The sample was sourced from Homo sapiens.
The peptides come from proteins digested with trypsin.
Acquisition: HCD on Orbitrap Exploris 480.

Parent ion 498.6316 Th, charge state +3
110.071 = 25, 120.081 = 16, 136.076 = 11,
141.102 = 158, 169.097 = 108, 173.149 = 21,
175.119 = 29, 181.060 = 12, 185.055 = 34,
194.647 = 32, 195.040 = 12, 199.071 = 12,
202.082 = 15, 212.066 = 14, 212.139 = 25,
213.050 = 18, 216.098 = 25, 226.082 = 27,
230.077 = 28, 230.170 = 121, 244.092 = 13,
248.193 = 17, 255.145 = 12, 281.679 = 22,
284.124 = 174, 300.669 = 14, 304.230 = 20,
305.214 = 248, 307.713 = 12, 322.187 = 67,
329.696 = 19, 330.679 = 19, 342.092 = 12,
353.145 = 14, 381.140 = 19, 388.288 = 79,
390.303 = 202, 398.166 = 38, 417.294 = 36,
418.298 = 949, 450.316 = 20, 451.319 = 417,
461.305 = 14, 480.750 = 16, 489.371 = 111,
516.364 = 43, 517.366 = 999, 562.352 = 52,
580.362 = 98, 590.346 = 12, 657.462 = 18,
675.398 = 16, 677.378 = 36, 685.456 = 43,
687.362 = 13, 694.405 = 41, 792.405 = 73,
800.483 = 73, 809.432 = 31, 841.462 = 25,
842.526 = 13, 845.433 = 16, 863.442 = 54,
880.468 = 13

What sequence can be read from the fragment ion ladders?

The precursor is at m/z 498.6316, its charge is 3+, and its neutral mass is 1492.873 Da.

y ions read from the C-terminal end; the starting point is water plus a proton (19.018):
y1 451.319: +432.301 = K(+304.21)
y2 580.362: +129.043 = E
y3 694.405: +114.043 = N
y4 809.432: +115.027 = D
y5 880.468: +71.036 = A
Intact peptide (MH+) less the final y ion: 613.41 = a gap, left open

b series, reading in from the N-terminus, initial value a proton (1.007):
b1 418.298: +417.291 = L/I with the terminal +304.21
b2 517.366: +99.068 = V
b4 685.456: +168.090 = perhaps A + P (order unknown)
b5 800.483: +115.027 = D
Gap from the last b ion to MH+ - H2O: 675.39 = a gap, left open

The complement of y 880.468 lies 97.05 from b 517.366: P

[TMTpro]-LVPADNEK[TMTpro] is the matched peptide, and its calculated mass is 1492.875 Da. The masses do not tell L from I, so that choice is not read from the ladders.

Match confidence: 99%
Peak labels: {"y1": 451.32, "y2": 580.36, "y3": 694.41, "y4": 809.43, "y5": 880.47, "b1": 418.30, "b2": 517.37, "b4": 685.46, "b5": 800.48, "y2-H2O": 562.35, "y2-H2O(2+)": 281.68, "y3-NH3": 677.38, "y4-NH3": 792.41, "y5-NH3": 863.44, "y6-NH3(2+)": 480.75, "a1": 390.30, "a2": 489.37, "a4": 657.46, "int. PA-CO": 141.10, "int. PA": 169.10, "int. DN-CO": 202.08, "int. NE-CO": 216.10, "int. NE-H2O": 226.08, "int. DN": 230.08, "int. NE": 244.09, "int. PAD": 284.12, "int. PADN": 398.17, "whole tag": 305.21}